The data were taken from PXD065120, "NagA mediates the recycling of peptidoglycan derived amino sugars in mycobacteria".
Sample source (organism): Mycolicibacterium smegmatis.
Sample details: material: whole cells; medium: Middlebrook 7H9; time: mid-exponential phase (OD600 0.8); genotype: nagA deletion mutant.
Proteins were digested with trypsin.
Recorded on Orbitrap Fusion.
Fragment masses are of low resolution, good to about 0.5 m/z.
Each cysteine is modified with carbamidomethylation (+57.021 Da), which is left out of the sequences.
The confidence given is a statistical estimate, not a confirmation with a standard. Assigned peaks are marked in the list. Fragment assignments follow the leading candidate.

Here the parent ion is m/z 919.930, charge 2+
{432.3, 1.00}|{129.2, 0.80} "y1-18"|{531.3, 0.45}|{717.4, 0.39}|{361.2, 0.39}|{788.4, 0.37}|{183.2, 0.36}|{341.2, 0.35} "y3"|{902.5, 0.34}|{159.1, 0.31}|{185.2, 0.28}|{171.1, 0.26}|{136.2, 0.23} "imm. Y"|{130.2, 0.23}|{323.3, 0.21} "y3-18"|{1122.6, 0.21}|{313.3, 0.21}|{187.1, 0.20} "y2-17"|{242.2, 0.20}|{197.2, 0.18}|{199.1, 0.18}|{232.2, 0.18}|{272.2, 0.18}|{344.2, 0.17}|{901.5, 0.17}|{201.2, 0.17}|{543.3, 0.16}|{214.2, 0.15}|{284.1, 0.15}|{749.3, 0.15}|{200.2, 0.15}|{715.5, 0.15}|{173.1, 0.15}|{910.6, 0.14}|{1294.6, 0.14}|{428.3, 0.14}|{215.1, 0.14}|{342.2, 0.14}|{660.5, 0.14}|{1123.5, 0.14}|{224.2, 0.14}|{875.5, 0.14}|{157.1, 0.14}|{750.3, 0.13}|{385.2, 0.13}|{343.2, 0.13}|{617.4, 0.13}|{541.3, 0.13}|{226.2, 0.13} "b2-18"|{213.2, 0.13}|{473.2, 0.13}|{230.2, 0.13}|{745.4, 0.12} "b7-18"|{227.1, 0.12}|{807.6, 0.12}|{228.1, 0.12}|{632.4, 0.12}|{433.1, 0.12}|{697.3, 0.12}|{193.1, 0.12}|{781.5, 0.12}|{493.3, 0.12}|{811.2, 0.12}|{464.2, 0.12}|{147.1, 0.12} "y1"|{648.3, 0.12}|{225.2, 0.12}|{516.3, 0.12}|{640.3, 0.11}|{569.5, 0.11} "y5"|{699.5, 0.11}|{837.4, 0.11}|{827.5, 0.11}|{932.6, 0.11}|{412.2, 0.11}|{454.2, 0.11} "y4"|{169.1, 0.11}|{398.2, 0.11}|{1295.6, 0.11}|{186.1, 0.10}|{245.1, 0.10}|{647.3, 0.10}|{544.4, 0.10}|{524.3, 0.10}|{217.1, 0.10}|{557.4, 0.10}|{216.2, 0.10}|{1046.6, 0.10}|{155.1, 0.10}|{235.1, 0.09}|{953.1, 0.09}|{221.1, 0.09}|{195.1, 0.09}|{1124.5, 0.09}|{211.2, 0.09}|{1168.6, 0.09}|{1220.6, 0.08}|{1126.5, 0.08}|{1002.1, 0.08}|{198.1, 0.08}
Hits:
1. KDVDAAYM(ox)GRM(ox)DLHGK | 90%
PTMs: oxidation on M8 and oxidation on M11
Precursor neutral mass: 1837.845 Da